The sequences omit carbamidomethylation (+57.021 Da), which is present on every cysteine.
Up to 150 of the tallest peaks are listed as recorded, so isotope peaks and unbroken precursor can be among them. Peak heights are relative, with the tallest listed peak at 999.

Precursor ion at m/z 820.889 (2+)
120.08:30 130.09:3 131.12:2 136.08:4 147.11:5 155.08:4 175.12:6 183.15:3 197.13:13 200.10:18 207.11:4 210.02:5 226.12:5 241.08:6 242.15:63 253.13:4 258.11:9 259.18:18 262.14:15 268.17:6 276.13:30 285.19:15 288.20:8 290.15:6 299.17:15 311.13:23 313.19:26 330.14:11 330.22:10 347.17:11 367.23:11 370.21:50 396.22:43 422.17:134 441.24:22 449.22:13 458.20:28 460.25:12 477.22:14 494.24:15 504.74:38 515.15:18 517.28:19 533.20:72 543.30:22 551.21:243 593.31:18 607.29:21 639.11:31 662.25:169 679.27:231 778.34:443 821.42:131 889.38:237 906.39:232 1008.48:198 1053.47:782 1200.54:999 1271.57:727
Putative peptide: AGLQAFFQVQECN[Deamidated]K
P(correct): 99%
Could also be: none in contention
PTMs: deamidation on N13
Chemical formula: C72H109N19O23S
Calculated mass: 1639.7664 Da
Share of listed intensity explained: 86%
Bond coverage: 11 of 13
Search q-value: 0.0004
Protein match: Ceruloplasmin (CP, P00450)
Order not shown by the fragments: A1-L3
Ion assignments: 120.08 [immonium F] | 130.09 [y1-NH3] | 147.11 [y1] | 200.10 [int. QA] | 242.15 [b3] | 258.11 [int. QE] | 262.14 [y2] | 276.13 [int. FQ] | 299.17 [int. GLQ] | 313.19 [int. LQA] | 347.17 [int. QAF] | 370.21 [b4] | 422.17 [y3] | 441.24 [b5] | 494.24 [int. QAFF] | 533.20 [y4-H2O] | 551.21 [y4] | 662.25 [y5-NH3] | 679.27 [y5] | 778.34 [y6] | 889.38 [y7-NH3] | 906.39 [y7] | 1053.47 [y8] | 1200.54 [y9] | 1271.57 [y10]

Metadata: The sample was obtained from Homo sapiens. Conditions of this sample: clinical group: ovarian cancer metastasis; extract: ECM enrichment, urea solubilization, trypsin digest. Proteins were subjected to digestion with trypsin. Instrument | Q Exactive.